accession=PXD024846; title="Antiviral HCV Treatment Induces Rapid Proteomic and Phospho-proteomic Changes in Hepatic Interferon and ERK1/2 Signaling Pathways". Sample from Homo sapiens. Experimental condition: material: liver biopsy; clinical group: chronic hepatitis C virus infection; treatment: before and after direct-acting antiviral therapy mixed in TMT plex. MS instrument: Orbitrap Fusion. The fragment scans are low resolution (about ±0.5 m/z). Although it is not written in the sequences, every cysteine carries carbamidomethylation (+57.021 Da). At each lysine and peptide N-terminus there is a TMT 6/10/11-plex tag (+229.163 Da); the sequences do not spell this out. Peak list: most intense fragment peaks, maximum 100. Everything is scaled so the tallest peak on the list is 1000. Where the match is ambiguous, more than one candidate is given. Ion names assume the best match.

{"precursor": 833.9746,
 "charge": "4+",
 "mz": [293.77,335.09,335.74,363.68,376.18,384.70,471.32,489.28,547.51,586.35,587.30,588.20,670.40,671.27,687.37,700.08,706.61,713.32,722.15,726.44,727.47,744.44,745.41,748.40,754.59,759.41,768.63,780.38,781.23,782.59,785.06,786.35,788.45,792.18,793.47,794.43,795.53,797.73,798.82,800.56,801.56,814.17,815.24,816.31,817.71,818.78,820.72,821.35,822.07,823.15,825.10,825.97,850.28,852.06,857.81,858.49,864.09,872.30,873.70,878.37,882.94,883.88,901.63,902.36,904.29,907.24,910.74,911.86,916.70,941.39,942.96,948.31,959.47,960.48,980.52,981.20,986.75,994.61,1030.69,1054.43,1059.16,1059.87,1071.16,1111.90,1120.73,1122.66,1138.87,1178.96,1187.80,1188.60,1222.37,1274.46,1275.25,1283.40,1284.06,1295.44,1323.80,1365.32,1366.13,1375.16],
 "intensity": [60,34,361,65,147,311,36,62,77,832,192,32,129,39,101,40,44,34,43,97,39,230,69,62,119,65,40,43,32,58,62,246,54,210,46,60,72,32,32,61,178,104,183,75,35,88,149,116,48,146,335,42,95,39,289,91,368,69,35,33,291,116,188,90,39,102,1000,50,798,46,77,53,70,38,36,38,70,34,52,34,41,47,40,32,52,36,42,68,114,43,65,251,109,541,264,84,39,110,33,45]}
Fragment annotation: y3+ = 586.35 | b21+++ = 916.70 | y22++ = 1283.40 | b19+++ = 864.09 | b2-H3PO4++ = 335.74 | b2++ or b3-H3PO4++ = 384.70 | b20+++ = 882.94 | y13++ = 786.35 | y5+ = 744.44 | b17+++ = 792.18 | y1+ = 376.18 | b2-H3PO4+ or y4-NH3+ = 670.40 | b18+++ = 821.35 | b17++ = 1187.80 | y4+ = 687.37 | y5-H2O+ = 726.44 | b19++ = 1295.44 | y7+ = 959.47 | y5+ iso1 = 745.41 | y2+ = 489.28 | y19++ = 1120.73 | b17-H3PO4++ = 1138.87 | b14++ = 1059.16 | y18++ = 1071.16 | b20++ = 1323.80 | y7+ iso1 = 960.48
Peptide call: KT[Phospho]PEVVQSTRPIIEGSISQGTPIK
Posterior probability: 0.98
Mass error: -1.0 ppm | Cleavages seen: 12 of 23 | Protein match: Nuclear receptor corepressor 1 (NCOR1, O75376) | Position in protein: 1366-1389 | Protein's organism: Homo sapiens | Precursor neutral mass: 3331.869 Da